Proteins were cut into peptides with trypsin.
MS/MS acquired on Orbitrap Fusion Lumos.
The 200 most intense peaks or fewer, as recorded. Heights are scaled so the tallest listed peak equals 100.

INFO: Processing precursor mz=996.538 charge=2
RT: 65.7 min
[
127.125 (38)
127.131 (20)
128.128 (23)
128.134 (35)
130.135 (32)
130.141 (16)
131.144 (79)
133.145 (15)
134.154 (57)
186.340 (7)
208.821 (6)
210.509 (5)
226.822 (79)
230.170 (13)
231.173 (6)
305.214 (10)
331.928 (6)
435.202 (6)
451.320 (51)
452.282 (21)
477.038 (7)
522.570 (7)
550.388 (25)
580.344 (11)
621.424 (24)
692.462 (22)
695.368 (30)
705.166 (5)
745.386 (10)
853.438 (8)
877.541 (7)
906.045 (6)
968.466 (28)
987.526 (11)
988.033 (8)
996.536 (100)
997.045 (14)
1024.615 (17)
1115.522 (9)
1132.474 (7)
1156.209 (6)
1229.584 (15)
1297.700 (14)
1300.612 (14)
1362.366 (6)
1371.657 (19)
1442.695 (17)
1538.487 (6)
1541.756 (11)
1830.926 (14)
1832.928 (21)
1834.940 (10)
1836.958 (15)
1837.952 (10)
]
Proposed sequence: (tmtpro)-FQDGTDFNAAAVK(tmtpro)
Probability: 0.99
Explained intensity: 76%; Bond coverage: 11 of 12; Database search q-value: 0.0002; Residues the ladder does not order: G4-T5
Fragment matches: 996.536 parent++, 131.144 reporter, 134.154 reporter, 451.320 y1+, 127.125 reporter, 128.134 reporter, 130.135 reporter, 695.368 b3+, 968.466 b6+, 550.388 y2+, 621.424 y3+, 128.128 reporter, 692.462 y4+, 452.282 b1+, 127.131 reporter, 1371.657 b10+, 1442.695 b11+, 1024.615 y7+, 130.141 reporter, 1229.584 b8+, 133.145 reporter, 1297.700 y10+, 997.045 parent++ iso1, 1300.612 b9+, 987.526 parent-H2O++, 1541.756 b12+, 580.344 b2+, 305.214 tag ion, 1115.522 b7+, 853.438 b5+, 988.033 parent-H2O++ iso1, 877.541 y6+